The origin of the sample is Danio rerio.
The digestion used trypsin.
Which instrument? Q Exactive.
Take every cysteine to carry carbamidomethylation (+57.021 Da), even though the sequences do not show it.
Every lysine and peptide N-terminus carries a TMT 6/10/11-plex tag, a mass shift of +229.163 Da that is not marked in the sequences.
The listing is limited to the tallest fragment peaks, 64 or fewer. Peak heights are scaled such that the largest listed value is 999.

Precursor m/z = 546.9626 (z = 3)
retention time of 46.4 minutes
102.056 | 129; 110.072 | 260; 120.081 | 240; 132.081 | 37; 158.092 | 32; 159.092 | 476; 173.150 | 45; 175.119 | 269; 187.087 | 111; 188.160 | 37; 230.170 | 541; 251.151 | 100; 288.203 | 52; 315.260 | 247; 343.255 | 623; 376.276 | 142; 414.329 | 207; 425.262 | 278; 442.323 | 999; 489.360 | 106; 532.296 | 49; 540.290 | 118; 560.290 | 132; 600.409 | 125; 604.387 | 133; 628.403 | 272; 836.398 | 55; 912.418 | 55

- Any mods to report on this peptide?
  No, there is none to report.

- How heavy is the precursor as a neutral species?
  1637.866 Da, the result of (m/z minus 1.00728) times 3.

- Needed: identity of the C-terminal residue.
  Arginine, i.e. R.

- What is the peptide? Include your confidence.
  1) LVWVNEEDHLR (firm, 99%)

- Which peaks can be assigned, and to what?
  102.056 E immonium, 110.072 H immonium, 158.092 y1-NH3, 159.092 W immonium, 175.119 y1, 230.170 tag ion, 251.151 int(HL), 288.203 y2, 315.260 a1, 343.255 b1, 414.329 a2, 425.262 y3, 442.323 b2, 540.290 y4, 600.409 a3, 628.403 b3, 912.418 y7

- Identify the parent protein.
  creatine kinase (ckba, A0A8M6Z2B4), residues 227 to 237 (shared; other genes: 3).